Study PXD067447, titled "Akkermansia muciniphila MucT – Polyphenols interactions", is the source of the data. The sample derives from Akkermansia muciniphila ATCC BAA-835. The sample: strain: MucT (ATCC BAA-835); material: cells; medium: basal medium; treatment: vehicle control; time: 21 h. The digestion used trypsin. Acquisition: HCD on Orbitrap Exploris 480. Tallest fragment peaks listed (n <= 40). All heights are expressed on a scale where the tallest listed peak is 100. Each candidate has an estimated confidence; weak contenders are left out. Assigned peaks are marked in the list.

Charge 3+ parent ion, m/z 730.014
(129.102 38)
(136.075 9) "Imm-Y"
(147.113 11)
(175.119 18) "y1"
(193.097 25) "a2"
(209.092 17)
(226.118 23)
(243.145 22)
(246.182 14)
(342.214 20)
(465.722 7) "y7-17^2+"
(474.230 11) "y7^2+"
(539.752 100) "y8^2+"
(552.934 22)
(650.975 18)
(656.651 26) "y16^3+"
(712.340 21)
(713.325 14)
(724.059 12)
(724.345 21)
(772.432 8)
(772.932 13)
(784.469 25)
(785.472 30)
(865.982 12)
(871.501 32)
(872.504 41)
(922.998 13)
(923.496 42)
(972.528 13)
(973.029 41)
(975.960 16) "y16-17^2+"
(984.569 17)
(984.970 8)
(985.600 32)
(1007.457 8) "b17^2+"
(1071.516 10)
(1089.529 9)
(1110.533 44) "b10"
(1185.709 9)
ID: GYPVDRLHGDMPQMMRER
Reliability: low, 60%
Other possibilities: none of these (low, 40%)